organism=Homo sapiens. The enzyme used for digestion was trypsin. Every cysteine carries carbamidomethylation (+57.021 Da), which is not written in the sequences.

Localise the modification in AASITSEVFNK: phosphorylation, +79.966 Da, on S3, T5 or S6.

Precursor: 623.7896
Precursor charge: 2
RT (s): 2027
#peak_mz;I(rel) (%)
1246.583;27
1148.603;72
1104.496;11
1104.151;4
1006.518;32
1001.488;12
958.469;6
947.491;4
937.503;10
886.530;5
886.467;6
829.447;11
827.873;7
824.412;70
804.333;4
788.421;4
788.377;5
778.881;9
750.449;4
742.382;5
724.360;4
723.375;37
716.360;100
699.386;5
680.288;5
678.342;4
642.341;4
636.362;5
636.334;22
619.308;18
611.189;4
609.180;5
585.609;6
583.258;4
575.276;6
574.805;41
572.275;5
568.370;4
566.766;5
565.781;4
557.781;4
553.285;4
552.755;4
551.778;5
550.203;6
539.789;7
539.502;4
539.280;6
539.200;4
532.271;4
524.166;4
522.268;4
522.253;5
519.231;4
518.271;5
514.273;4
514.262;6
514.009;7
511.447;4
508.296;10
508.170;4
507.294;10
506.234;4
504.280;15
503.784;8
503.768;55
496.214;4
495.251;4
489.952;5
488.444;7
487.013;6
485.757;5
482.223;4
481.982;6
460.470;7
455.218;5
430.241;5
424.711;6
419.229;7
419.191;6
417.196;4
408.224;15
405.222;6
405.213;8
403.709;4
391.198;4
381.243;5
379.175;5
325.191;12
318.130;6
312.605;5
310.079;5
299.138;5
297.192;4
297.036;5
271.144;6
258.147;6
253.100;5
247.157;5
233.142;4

The modified residue is S3: AAS[Phospho]ITSEVFNK. S3, not T5, is consistent with b_3 at 310.079, y_7 at 824.412 and y_8 at 937.503. What is seen for y_6 at 723.375, y_7 at 824.412 and y_8 at 937.503 fits S3 and does not fit S6.

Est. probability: 99%
Marked peaks: 824.412 = y_7, 503.768 = y_9-H3PO4++, 574.805 = precursor-H3PO4++, 723.375 = y_6, 1006.518 = y_9-H3PO4, 636.334 = y_5, 619.308 = y_5-NH3, 408.224 = y_3, 325.191 = b_4-H3PO4, 1104.496 = y_9, 507.294 = y_4, 937.503 = y_8, 318.130 = internal TSE, 539.280 = y_10-H3PO4++, 310.079 = b_3, 552.755 = y_9++, 403.709 = y_7-H2O++, 391.198 = y_3-NH3, 417.196 = internal TSEV